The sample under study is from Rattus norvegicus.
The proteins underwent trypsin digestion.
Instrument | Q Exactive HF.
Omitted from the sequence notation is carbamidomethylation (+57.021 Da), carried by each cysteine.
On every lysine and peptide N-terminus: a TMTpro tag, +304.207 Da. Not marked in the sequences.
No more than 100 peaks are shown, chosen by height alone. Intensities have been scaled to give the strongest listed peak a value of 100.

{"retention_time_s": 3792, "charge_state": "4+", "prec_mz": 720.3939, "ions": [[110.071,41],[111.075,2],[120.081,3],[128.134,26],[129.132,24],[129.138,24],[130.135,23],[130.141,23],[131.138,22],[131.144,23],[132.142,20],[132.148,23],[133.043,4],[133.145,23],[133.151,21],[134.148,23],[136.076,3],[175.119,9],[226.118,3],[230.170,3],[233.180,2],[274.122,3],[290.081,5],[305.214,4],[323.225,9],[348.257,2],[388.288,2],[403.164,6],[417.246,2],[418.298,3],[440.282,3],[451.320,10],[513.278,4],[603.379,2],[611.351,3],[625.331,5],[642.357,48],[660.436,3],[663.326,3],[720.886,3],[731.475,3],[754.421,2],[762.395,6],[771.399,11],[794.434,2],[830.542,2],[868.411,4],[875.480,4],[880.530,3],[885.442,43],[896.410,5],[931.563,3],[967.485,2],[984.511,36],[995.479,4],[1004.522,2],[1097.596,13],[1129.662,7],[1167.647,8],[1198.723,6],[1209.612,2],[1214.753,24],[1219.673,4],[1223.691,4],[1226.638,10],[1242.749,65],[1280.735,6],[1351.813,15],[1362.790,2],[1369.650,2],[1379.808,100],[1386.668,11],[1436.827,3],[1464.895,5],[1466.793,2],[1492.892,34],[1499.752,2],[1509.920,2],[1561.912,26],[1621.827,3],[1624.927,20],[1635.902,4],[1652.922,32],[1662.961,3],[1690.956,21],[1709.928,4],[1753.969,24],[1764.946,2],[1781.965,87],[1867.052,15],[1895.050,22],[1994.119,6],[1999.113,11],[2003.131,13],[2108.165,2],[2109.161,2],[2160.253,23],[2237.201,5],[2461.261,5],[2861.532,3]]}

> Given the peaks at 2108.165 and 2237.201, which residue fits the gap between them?
Gap: 129.036 | Match: glutamate (E) | Residue mass: 129.043

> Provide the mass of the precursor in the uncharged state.
The calculation (m/z − 1.00728) × 4 returns 2877.546 Da.

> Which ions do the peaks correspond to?
175.119: y_1
417.246: y_3
642.357: y_5
771.399: y_6
885.442: y_7
984.511: y_8
1097.596: y_9
1226.638: y_10
1386.668: y_11
1499.752: y_12
2461.261: y_21
418.298: b_1
603.379: b_3
931.563: b_6
1129.662: b_8
1242.749: b_9
1379.808: b_10
1492.892: b_11
1652.922: b_12
1781.965: b_13
1895.050: b_14
1994.119: b_15
2108.165: b_16
2237.201: b_17
625.331: y_5-NH3
868.411: y_7-NH3
967.485: y_8-NH3
1209.612: y_10-NH3
1369.650: y_11-NH3
1362.790: b_10-NH3
1635.902: b_12-NH3
1764.946: b_13-NH3
1214.753: a_9
1351.813: a_10
1464.895: a_11
1624.927: a_12
1753.969: a_13
1867.052: a_14
226.118: int. PQ
274.122: int. LC
290.081: int. CE
403.164: int. LCE
110.071: immonium H
133.043: immonium C(cam)
305.214: intact tag
128.134: reporter ion
129.132: reporter ion
129.138: reporter ion
130.135: reporter ion
130.141: reporter ion
131.138: reporter ion
131.144: reporter ion
132.142: reporter ion
132.148: reporter ion
133.145: reporter ion
133.151: reporter ion
134.148: reporter ion
111.075: immonium H 13C
2109.161: b_16 13C

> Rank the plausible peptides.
{"IANATRPTIHLCEIVNEPQLER": "99%"}

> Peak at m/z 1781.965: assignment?
m/z 1781.965 is assigned as b_13, that is, the first 13 residues (IANATRPTIHLCE), charge 1+.